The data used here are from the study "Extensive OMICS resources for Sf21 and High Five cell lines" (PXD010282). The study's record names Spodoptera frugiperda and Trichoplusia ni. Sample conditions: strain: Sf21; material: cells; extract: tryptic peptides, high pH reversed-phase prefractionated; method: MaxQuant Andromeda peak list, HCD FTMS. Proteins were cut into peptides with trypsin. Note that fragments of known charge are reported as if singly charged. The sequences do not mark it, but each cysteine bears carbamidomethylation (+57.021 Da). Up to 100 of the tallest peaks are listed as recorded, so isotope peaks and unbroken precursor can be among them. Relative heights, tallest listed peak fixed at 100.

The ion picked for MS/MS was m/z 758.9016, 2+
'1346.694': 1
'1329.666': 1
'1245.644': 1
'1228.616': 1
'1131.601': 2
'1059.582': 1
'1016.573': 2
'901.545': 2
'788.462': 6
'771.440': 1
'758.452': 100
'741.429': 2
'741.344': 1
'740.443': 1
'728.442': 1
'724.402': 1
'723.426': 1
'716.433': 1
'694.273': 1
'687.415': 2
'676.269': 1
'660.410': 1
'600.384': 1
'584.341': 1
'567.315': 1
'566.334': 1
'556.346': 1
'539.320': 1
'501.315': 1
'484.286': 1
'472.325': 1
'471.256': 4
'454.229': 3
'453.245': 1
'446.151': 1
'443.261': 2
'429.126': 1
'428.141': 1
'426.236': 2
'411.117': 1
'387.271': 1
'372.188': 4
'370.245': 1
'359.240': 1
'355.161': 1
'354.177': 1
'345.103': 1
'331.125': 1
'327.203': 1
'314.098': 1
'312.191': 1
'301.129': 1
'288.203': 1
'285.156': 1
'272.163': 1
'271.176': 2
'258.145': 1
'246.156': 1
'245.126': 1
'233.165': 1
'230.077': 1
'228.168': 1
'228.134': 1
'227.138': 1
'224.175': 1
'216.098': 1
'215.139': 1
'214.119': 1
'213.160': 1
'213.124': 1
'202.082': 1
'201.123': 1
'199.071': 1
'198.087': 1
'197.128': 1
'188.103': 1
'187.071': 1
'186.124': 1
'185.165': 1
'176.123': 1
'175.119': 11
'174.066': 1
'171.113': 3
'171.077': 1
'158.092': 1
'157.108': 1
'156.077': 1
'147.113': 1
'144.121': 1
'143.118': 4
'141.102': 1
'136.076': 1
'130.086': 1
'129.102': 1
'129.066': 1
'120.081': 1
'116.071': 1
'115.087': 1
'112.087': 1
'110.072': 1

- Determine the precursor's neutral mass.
  Take the m/z, subtract 1.00728, multiply what remains by 2, and you get 1515.789 Da.

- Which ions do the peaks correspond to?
  y1 +R 175.119 | y2 +A 246.156 | y3 +L 359.240 | y4 +L 472.325 | y5 +Q 600.384 | y6 +S 687.415 | y7 +T 788.462 | y8 +I 901.545 | y9 +D 1016.573 | y10 +D 1131.601 | y11 +N 1245.644 | y12 +T 1346.694 | b2 +AV 171.113 | b3 +T 272.163 | y1-H2O 157.108 | y1-NH3 158.092 | y7-NH3 771.440 | y11-NH3 1228.616 | y12-NH3 1329.666 | a2 143.118 | TN-CO internal 188.103 | IT-H2O internal 197.128 | TN-H2O internal 198.087 | VT internal 201.123 | ND-CO internal 202.082 | IT internal 215.139 | TN internal 216.098 | ND internal 230.077 | TND internal 331.125 | NDD internal 345.103 | TNDD internal 446.151 | imm(R-NH3) 112.087 | a2 iso1 144.121 | y1 iso1 176.123

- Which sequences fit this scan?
  AVTNDDITSQLLAR [confident, 99%]